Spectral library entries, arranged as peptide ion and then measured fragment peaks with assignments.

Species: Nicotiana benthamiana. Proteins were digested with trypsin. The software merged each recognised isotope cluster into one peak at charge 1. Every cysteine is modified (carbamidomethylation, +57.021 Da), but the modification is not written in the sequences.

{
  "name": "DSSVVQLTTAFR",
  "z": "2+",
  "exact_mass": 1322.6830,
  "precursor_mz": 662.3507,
  "peakList": {"101.071": [8, "imm Q"],"110.071": 7,"120.081": [39, "imm F"],"129.102": 9,"136.076": 15,"147.113": 9,"159.092": 7,"159.113": 7,"171.113": 7,"175.119": [13, "y1"],"199.180": 7,"203.066": [6, "b2"],"205.097": 8,"215.139": [7, "internal-LT"],"227.175": 7,"228.134": [8, "internal-VQ"],"254.077": 22,"272.088": [46, "b3-H2O"],"290.099": [14, "b3"],"343.161": 7,"371.156": [36, "b4-H2O"],"389.166": [19, "b4"],"494.272": [12, "y4"],"546.234": 10,"595.320": [37, "y5"],"614.349": 9,"650.366": 7,"653.324": 10,"670.424": 9,"708.404": [44, "y6"],"779.410": 8,"818.456": [8, "y7-H2O"],"819.440": [10, "y7-NH3"],"836.462": [96, "y7"],"935.530": [100, "y8"],"983.501": 6,"1034.603": [11, "y9"],"1053.541": 7,"1322.663": 11,"1324.574": 12}
}
Chance of being right: 99%

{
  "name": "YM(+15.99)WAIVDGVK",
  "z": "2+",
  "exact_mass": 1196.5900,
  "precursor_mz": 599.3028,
  "peakList": {"101.071": 10,"120.081": 21,"129.102": [63, "y1-H2O"],"136.076": [35, "imm Y"],"147.113": [15, "y1"],"155.081": 15,"199.180": 15,"217.133": 16,"227.175": 10,"230.081": 64,"245.128": 10,"249.123": 13,"260.197": 13,"263.139": 13,"264.142": 44,"277.118": 24,"303.202": [13, "y3"],"311.106": [20, "b2"],"320.160": 12,"321.164": 24,"322.166": 44,"341.218": 46,"370.244": 9,"371.230": 11,"388.255": 19,"446.224": 15,"517.297": [9, "y5"],"551.330": 100,"630.381": [12, "y6"],"701.419": [25, "y7"],"721.435": 12,"727.470": 49,"808.467": 22,"858.442": 12,"887.498": [71, "y8"],"921.550": 16,"971.599": 53,"972.588": 10,"1133.597": 12,"1197.615": 17}
}
Chance of being right: 99%

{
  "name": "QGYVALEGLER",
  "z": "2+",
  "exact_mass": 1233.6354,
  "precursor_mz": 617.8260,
  "peakList": {"101.071": [8, "a1"],"102.055": [3, "imm E"],"110.071": 3,"120.081": 13,"129.102": 7,"136.076": [27, "imm Y"],"147.113": 4,"158.092": [4, "a2"],"159.091": 5,"168.077": [16, "b2-H2O"],"169.060": [4, "b2-NH3"],"171.113": [5, "internal-VA"],"175.119": [16, "y1"],"182.081": 3,"186.087": [16, "b2"],"235.144": 8,"304.129": 4,"330.093": 4,"331.141": [6, "b3-H2O"],"332.124": [11, "b3-NH3"],"349.150": [26, "b3"],"403.197": 16,"430.208": [6, "b4-H2O"],"431.192": [19, "b4-NH3"],"444.219": 3,"474.267": [24, "y4"],"502.229": [13, "b5-NH3"],"545.305": 5,"603.309": [33, "y5"],"607.282": 5,"692.371": 5,"716.393": [47, "y6"],"761.459": 4,"787.430": [100, "y7"],"793.363": 4,"862.477": 3,"886.498": [48, "y8"],"1049.562": [25, "y9"],"1106.583": [14, "y10"],"1216.631": 93}
}
Chance of being right: 99%